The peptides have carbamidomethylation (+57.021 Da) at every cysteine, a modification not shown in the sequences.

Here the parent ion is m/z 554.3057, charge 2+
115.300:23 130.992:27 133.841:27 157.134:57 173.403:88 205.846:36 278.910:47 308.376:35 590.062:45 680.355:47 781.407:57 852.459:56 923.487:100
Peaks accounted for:
- a2, 157.134
- y6, 680.355
- y7, 781.407
- y8, 852.459
- y9, 923.487
Best hit: AIAATFTTSPK 0.90
Mods: none | Molecular formula: C50H82N12O16 | Theoretical neutral mass: 1106.5972 Da | Precursor mass error: -0.3 ppm | Bonds covered: 4 of 10 | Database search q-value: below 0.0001 | Measured neutral mass: 1106.597 Da | Residues whose order the peaks leave open: A1-I2, F6-K11

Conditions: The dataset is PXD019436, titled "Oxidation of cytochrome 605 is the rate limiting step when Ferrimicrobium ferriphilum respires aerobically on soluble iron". organism=Ferrimicrobium acidiphilum DSM 19497. Recorded for this sample: strain: DSM 19497; material: cells. enzyme=trypsin. The instrument in this experiment was Orbitrap Fusion; ions were fragmented by HCD.